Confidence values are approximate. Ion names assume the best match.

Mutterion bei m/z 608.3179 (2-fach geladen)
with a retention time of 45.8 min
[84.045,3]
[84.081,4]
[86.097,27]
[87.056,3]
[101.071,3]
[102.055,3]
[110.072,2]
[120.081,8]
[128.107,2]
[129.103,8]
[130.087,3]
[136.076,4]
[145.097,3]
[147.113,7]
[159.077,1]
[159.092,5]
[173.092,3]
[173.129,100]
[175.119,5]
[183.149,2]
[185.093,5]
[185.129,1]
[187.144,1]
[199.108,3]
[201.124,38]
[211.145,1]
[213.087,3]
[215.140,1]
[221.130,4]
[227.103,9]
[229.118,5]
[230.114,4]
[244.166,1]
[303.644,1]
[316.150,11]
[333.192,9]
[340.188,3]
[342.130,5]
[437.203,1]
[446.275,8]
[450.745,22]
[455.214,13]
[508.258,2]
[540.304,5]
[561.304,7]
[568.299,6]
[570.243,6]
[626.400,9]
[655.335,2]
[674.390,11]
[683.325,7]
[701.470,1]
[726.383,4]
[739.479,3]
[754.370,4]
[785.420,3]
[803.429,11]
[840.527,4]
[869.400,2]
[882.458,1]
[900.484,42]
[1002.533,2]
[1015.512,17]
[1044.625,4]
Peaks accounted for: [(147.113, "y1"), (333.192, "y2"), (446.275, "y3"), (561.304, "y4"), (674.390, "y5"), (803.429, "y6"), (900.484, "y7"), (450.745, "y7^2+"), (1015.512, "y8"), (508.258, "y8^2+"), (201.124, "b2"), (316.150, "b3"), (655.335, "b6"), (129.103, "y1-H2O"), (130.087, "y1-NH3"), (785.420, "y6-H2O"), (173.129, "a2"), (185.093, "internal DP-CO"), (199.108, "internal PE-CO"), (213.087, "internal DP"), (227.103, "internal PE"), (229.118, "internal LD"), (340.188, "internal PEL"), (342.130, "internal DPE"), (455.214, "internal LDPE"), (568.299, "internal PELDL"), (84.045, "immonium E-H2O"), (84.081, "immonium K-NH3"), (86.097, "immonium L/I"), (102.055, "immonium E"), (159.092, "immonium W")]
Peptide: SLDPELDLWK
Match confidence: 0.99
Elemental formula: C56H86N12O18
Matched intensity: 79%
Bonds covered: 8 of 9
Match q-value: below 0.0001
Residues the ladder does not order: S1-L2

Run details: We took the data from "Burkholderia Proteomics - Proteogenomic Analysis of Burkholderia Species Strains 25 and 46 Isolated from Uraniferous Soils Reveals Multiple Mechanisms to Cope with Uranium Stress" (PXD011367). Biological source: Burkholderia sp. H5.7(2011). Sample details: strain: SRS-46; genome: SAMN08567954; material: cells; treatment: untreated (no uranium); dose: 0 µM uranium; time: 1 day; medium: 4 M medium with 0.04% yeast extract. The peptides come from proteins digested with trypsin. Instrument for these spectra: Q Exactive.